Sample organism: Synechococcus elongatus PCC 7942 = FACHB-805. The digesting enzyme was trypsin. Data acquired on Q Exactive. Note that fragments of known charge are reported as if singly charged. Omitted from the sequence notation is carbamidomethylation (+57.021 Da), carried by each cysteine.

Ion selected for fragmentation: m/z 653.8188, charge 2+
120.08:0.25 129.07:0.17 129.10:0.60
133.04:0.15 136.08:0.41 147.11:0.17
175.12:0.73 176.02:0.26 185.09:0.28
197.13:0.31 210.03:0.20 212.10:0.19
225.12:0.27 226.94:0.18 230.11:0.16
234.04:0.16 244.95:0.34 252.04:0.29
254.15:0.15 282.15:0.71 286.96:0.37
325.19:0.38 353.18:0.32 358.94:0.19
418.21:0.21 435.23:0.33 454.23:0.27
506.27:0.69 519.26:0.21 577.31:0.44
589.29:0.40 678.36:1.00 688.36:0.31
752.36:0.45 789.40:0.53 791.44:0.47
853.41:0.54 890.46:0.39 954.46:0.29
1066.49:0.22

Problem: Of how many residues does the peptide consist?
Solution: Peptide length = 12 residues.

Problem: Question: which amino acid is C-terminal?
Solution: Arginine [R].

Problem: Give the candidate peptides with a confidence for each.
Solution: (-17.03)-QIGATTVM(+15.99)TTER, 0.99

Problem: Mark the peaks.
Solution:
* 175.12 = y1
* 197.13 = a2
* 212.10 = GAT-H2O internal
* 225.12 = b2
* 230.11 = GAT internal
* 254.15 = a3
* 282.15 = b3
* 325.19 = a4
* 353.18 = b4
* 454.23 = b5
* 589.29 = y11-H2O^2
* 688.36 = y6-CH4SO
* 752.36 = y6
* 853.41 = y7
* 890.46 = y8-CH4SO
* 954.46 = y8

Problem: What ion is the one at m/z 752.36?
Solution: The peak at m/z 752.36 is assigned to y6, which represents the last 6 residues (VMTTER), charge 1+.

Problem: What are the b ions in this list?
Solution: b2, b3, b4 and b5.

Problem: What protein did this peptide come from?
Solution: Circadian clock oscillator protein KaiC (kaiC, Q79PF4), residues 173 to 184.

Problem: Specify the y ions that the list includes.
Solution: y1, y6, y7 and y8.